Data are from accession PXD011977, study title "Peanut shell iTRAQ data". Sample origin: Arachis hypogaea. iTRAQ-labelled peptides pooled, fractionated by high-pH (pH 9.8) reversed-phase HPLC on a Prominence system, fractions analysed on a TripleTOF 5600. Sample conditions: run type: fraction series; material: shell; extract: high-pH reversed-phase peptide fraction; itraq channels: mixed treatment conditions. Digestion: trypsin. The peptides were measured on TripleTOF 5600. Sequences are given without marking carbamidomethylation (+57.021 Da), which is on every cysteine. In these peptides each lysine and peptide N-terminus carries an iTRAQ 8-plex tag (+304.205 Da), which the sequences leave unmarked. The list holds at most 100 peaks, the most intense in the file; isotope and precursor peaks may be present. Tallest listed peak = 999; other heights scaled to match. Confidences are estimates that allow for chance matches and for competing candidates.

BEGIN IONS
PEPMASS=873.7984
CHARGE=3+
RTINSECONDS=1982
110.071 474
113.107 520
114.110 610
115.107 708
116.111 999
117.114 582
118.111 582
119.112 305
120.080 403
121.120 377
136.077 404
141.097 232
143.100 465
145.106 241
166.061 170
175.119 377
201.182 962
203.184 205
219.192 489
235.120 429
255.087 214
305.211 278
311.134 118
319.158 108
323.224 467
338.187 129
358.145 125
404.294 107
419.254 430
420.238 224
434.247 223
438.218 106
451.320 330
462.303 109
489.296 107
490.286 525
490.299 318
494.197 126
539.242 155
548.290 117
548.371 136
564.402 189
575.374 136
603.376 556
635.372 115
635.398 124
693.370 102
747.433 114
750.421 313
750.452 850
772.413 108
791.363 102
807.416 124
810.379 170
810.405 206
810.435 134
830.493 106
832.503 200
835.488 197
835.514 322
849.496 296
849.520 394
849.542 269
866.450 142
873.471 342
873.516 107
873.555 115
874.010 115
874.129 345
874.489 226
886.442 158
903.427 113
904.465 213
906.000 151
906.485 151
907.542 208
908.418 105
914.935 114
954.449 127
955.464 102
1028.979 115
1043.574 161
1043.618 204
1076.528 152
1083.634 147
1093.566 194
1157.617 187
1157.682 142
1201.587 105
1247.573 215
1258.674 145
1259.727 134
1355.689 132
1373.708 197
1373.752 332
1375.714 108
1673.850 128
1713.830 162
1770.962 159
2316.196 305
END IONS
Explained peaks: 175.119 [y1 +R], 635.398 [y5], 835.514 [y7 +SI], 1043.618 [y9 +AH], 1373.708 [y12 +NTN(+0.98)], 1673.850 [y14 +HY], 419.254 [b1 +N], 490.299 [b2 +A], 603.376 [b3 +L], 750.452 [b4 +F], 849.520 [b5 +V], 1083.634 [b7 +PH], 1355.689 [y12-H2O], 832.503 [b5-NH3], 1157.617 [b18-H2O^2], 462.303 [a2], 575.374 [a3], 338.187 [internal-HSI], 110.071 [H immonium], 136.077 [Y immonium], 113.107 [reporter ion], 114.110 [reporter ion], 115.107 [reporter ion], 116.111 [reporter ion], 117.114 [reporter ion], 118.111 [reporter ion], 119.112 [reporter ion], 121.120 [reporter ion]
ID: NALFVPHYNTN(+0.98)AHSIIYALR
Probability correct: 0.85
Competing matches: NALFVPHYN(+0.98)TNAHSIIYALR (0.10)
The doubt is over which residue is modified.
Modified residues: deamidation on N11
Chemical formula: C114[13C]7H183N32[15N]O32
Matched intensity: 41%
Bonds covered: 12 of 19
Precursor neutral mass: 2618.373 Da
Residues whose order the peaks leave open: N9-N11, A12-H13, S14-I15, I16-L19